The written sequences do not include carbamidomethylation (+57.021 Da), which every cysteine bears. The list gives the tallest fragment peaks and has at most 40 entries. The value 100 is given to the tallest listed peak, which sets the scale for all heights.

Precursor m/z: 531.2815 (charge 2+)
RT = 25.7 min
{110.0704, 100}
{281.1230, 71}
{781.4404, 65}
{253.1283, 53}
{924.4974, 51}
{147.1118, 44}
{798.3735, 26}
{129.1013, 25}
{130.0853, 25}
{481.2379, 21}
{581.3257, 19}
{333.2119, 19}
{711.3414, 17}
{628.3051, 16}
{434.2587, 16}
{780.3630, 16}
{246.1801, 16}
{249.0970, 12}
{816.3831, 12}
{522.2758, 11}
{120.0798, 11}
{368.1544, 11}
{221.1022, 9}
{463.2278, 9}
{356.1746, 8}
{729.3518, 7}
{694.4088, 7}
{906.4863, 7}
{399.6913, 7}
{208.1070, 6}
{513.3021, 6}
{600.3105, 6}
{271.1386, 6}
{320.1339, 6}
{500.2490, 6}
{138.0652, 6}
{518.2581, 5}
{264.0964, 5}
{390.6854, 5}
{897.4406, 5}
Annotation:
  147.11 y1 +K
  246.18 y2 +V
  333.21 y3 +S
  434.26 y4 +T
  581.33 y5 +F
  694.41 y6 +I
  781.44 y7 +S
  924.50 y8 +E[Methyl]
  281.12 b2 +HE[Methyl]
  368.15 b3 +S
  481.24 b4 +I
  628.31 b5 +F
  729.35 b6 +T
  816.38 b7 +S
  129.10 y1-18
  130.09 y1-17
  906.49 y8-18
  463.23 b4-18
  711.34 b6-18
  356.17 b6-18^2
  798.37 b7-18
  399.69 b7-18^2
  897.44 b8-18
  253.13 a2
  600.31 a5
  522.28 p-18^2
  110.07 immonium H
  120.08 immonium F
ID: HE[Methyl]SIFTSVK
Probability: 90%
Error: -6.5 ppm | Bond coverage: 8 of 8 | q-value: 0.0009 | Protein match: Phosphoribosylformylglycinamidine synthase (purL, A5FAQ1) | Location: 1096-1104 | Neutral mass: 1060.548 Da | Residues the ladder does not order: none

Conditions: The sample under study is from Flavobacterium johnsoniae UW101. The sample: strain: UW101; material: soluble fraction; extract: SDS-PAGE gel bands, trypsin digest. Protein cleavage by trypsin. Spectra from Orbitrap Fusion Lumos.